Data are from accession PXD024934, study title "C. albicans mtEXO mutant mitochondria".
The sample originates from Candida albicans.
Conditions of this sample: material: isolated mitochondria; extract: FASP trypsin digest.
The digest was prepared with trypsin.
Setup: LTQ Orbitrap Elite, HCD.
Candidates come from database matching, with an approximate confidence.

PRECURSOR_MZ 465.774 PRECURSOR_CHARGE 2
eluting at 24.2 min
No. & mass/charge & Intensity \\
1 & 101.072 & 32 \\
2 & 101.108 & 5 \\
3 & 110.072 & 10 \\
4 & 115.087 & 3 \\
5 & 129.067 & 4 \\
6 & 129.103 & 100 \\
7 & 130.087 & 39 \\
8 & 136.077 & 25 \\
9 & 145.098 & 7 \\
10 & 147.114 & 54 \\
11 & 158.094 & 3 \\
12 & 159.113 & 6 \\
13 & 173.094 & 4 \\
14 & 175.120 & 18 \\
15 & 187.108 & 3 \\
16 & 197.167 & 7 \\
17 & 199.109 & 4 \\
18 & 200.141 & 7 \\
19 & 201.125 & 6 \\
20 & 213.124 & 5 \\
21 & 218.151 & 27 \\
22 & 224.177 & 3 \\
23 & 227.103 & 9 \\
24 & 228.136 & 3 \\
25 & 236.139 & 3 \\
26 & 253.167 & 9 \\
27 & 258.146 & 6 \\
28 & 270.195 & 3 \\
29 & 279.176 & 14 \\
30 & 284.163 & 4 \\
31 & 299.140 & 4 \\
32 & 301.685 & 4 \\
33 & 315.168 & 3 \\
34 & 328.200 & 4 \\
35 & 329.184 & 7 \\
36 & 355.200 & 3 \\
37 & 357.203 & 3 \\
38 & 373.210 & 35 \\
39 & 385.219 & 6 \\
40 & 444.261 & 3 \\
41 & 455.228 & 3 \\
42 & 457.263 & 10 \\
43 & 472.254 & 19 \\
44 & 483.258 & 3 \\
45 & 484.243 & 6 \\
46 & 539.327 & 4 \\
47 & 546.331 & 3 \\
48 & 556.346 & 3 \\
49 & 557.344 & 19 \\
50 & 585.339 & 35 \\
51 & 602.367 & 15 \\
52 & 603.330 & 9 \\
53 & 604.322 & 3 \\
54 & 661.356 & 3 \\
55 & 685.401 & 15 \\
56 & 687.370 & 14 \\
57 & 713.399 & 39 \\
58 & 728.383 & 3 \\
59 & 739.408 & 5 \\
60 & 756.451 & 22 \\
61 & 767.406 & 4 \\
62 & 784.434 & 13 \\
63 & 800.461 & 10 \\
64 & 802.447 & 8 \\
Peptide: LRDSLQAK (confidence 99%)
Chemical formula: C39H71N13O13
Backbone bonds with an ion: 6 of 7
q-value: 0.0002
Taxon: Candida albicans
Order taken from the database: L1-R2
Fragment annotation:
  101.072 Imm-Q
  101.108 Imm-K
  129.103 y1-H2O
  130.087 y1-NH3
  147.114 y1
  200.141 y2-H2O
  201.125 y2-NH3
  218.151 y2
  253.167 b2-NH3
  270.195 b2
  328.200 y3-H2O
  329.184 y3-NH3
  357.203 b6^2+
  385.219 b3
  444.261 a4
  455.228 b4-NH3
  457.263 precursor-NH3^2+
  472.254 b4
  546.331 y5
  557.344 a5
  585.339 b5
  661.356 y6
  685.401 a6
  713.399 b6
  767.406 b7-NH3
  784.434 b7